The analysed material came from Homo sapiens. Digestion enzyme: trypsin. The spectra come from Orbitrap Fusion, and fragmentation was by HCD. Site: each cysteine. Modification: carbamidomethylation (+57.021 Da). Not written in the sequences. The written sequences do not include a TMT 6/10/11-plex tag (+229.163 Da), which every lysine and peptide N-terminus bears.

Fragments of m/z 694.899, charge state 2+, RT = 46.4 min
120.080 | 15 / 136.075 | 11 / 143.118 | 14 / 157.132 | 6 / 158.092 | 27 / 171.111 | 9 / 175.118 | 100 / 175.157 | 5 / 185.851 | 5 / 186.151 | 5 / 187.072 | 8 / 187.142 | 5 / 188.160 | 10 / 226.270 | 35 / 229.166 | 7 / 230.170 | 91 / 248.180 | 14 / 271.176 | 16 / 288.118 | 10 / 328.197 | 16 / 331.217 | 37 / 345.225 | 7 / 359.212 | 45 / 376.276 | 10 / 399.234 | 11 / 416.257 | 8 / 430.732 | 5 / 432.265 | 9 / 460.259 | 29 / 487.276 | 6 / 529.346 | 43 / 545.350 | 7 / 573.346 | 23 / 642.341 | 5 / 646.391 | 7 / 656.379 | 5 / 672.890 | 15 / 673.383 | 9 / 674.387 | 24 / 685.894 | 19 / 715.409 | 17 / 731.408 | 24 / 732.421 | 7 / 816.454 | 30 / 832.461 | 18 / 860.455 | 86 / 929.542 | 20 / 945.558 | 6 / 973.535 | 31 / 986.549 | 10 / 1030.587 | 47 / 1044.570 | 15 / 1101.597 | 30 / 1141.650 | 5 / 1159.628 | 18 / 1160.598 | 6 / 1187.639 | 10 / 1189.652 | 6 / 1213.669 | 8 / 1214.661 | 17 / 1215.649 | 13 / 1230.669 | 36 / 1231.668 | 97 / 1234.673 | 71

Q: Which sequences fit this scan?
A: ETLTGELAGLR (prob. 0.99)

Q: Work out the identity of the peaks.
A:
143.118 internal-GL-CO
158.092 y1-NH3
171.111 internal-GL
175.118 y1
187.072 internal-GE
230.170 intact tag
271.176 y2-NH3
288.118 internal-TGE
328.197 y3-NH3
331.217 a1
345.225 y3
359.212 b1
399.234 y4-NH3
416.257 y4
432.265 a2
460.259 b2
529.346 y5
545.350 a3
573.346 b3
646.391 a4
656.379 b4-H2O
674.387 b4
685.894 precursor-H2O++
715.409 y7
731.408 b5
816.454 y8
832.461 a6
860.455 b6
929.542 y9
973.535 b7
1030.587 y10
1044.570 b8
1101.597 b9
1214.661 b10

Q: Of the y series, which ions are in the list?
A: y1, y3, y4, y5, y7, y8, y9 and y10.